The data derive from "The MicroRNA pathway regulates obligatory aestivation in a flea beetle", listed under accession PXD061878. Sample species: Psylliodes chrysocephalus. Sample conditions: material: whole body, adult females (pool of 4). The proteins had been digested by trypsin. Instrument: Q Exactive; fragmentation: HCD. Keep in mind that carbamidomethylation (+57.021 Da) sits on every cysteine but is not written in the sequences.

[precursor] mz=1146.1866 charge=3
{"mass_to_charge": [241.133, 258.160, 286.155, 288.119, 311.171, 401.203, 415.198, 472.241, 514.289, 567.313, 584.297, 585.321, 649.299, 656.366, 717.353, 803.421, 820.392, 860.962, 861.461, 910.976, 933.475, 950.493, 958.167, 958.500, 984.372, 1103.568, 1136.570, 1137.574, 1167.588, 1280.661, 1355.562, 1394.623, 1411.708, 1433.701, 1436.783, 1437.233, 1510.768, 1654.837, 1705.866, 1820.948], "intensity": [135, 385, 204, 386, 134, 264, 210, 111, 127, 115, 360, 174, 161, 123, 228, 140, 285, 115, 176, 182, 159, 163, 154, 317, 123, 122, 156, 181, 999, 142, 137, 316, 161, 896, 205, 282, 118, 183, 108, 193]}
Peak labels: 258.160: a2, 286.155: b2, 415.198: b3, 649.299: b5, 717.353: y11^2+, 803.421: y6, 950.493: y7, 1136.570: y8, 1137.574: y8 isotope, 1394.623: y23^2+, 1433.701: y11
ID: WVEYAPQYGMEYDGSQVPAEWFGWLHYK, 0.90
Molecular formula: C165H214N36O44S; Monoisotopic mass: 3435.5335 Da; Bonds covered: 7 of 27; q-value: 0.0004; From protein: NADH dehydrogenase [ubiquinone] 1 alpha subcomplex subunit 12 (PSYICH_LOCUS12754, A0A9P0D4X7); Order not shown by the fragments: W1-V2, Y4-A5, P6-V17, P18-E20, G23-K28